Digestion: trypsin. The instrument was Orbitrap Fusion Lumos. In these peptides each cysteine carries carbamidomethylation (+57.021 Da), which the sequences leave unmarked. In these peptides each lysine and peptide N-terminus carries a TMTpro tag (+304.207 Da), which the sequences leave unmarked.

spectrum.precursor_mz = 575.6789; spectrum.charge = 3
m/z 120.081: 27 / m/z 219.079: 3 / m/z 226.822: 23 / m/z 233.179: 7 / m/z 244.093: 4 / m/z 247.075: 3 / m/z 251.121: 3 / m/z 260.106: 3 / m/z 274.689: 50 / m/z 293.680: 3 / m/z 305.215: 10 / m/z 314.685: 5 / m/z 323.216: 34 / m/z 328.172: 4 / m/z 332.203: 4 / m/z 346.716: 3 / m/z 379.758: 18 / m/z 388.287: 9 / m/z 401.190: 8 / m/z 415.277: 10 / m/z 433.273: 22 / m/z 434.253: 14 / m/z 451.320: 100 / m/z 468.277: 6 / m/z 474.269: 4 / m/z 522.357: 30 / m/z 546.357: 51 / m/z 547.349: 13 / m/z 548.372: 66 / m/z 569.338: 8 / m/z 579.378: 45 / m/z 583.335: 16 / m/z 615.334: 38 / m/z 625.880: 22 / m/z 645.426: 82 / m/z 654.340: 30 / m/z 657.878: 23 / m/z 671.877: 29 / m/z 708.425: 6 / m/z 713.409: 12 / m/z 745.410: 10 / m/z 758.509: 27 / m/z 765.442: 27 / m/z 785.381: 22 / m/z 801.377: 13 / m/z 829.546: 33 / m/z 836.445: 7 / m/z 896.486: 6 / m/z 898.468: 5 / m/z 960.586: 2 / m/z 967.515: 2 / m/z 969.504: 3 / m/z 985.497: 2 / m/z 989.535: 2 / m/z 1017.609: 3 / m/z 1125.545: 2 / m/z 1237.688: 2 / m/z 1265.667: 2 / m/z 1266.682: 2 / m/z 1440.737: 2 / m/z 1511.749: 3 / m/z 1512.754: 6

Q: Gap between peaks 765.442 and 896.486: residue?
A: Subtraction gives 131.044, which matches the residue mass of methionine (M) (131.040).

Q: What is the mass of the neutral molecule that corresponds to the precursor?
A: 1724.015 Da, which is the difference m/z − 1.00728 multiplied by 3.

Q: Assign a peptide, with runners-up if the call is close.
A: QIVIAMGEGAK (99%)

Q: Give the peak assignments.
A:
mz,ion
244.093,int GEG
260.106,int AMG
305.215,whole tag
433.273,b1
451.320,y1
522.357,y2
546.357,b2
579.378,y3
645.426,b3
708.425,y4
758.509,b4
765.442,y5
829.546,b5
896.486,y6
960.586,b6
967.515,y7
1017.609,b7
Probably co-isolated: YADMLAM(+15.99)SAK, charge 3, m/z 575.64; its peaks: b3 654.340, b4 785.381, b5 898.468, b6 969.504